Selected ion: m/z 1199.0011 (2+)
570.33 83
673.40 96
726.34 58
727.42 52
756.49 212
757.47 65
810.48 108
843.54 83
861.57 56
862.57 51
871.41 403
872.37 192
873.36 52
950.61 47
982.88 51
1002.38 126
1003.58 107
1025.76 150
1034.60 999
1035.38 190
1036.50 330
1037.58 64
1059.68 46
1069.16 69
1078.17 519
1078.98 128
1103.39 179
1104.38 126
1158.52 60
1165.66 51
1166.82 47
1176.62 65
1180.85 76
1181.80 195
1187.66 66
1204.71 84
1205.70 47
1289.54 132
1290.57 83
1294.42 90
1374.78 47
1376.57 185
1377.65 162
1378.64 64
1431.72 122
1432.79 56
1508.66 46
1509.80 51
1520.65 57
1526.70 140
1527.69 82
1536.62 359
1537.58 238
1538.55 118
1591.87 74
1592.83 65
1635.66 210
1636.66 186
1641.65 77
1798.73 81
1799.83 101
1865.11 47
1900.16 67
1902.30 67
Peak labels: [(570.33, "y4"), (756.49, "y6"), (871.41, "y7"), (1002.38, "y8"), (1103.39, "y9"), (1289.54, "y11"), (1376.57, "y12"), (1536.62, "y13"), (1635.66, "y14"), (1798.73, "y15"), (950.61, "y16²⁺"), (1034.60, "y18²⁺"), (1078.17, "y19²⁺"), (861.57, "b8"), (1165.66, "b11"), (1526.70, "b14"), (1641.65, "b15"), (1069.16, "y19-H2O²⁺"), (843.54, "b8-H2O"), (1508.66, "b14-H2O"), (757.47, "y6+i"), (872.37, "y7+i"), (1104.38, "y9+i"), (1166.82, "b11+i"), (1290.57, "y11+i"), (1527.69, "b14+i"), (1537.58, "y13+i"), (1636.66, "y14+i")]
Shortlist:
* EISPATYVC[Carbamidomethyl]SGETMDGEMYEK	99%
Modified residues: carbamidomethylation on C9
Calculated mass: 2395.9858 Da
Error: +0.8 ppm
Cleavages seen: 14 of 20
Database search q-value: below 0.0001
Observed mass: 2395.988 Da
Residues the ladder does not order: E1-I2, P4-A5, G16-E17, M18-K21

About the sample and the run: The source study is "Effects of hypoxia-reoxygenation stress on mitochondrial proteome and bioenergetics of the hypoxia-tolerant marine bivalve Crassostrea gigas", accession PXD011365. This sample is of Magallana gigas origin. Recorded for this sample: material: gill mitochondria; extract: phosphoprotein-enriched mitochondrial proteins. Peptides were produced with trypsin as the protease. MS2 resolution: low (0.5 m/z tolerance).